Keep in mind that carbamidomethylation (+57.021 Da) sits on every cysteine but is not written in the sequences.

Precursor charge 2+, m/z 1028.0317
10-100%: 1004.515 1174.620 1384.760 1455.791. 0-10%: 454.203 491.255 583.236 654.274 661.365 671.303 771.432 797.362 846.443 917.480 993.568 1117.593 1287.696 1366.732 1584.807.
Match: S[+27.9949]GALNEAPLGLSAGGAGISAASR
Conf.: tentative, 50%
Close rivals: [+27.9949]-SGALNEAPLGLSAGGAGISAASR - speculative, 20%
Localization is not certain.
Fragment assignments under the best match: 491.255 is y5, 583.236 is b6-NH3, 654.274 is b7-NH3, 661.365 is y7, 671.303 is b7, 846.443 is y10, 917.480 is y11, 1004.515 is y12, 1117.593 is y13, 1174.620 is y14, 1287.696 is y15, 1366.732 is y16-H2O, 1384.760 is y16, 1455.791 is y17, 1584.807 is y18

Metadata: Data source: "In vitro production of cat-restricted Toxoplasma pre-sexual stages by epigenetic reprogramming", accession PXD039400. The study's record names Homo sapiens and Toxoplasma gondii RH. Sample details: strain: RH AP2XII-1 mAID / AP2XI-2 mAID; material: infected human foreskin fibroblast cells; genotype: AP2XII-1 and AP2XI-2 conditional double knockdown (auxin-inducible degron); treatment: indole-3-acetic acid (AP2 depletion); time: 48 h; medium: DMEM with 10% fetal bovine serum. Digestion was done with trypsin. Instrument for these spectra: Q Exactive HF.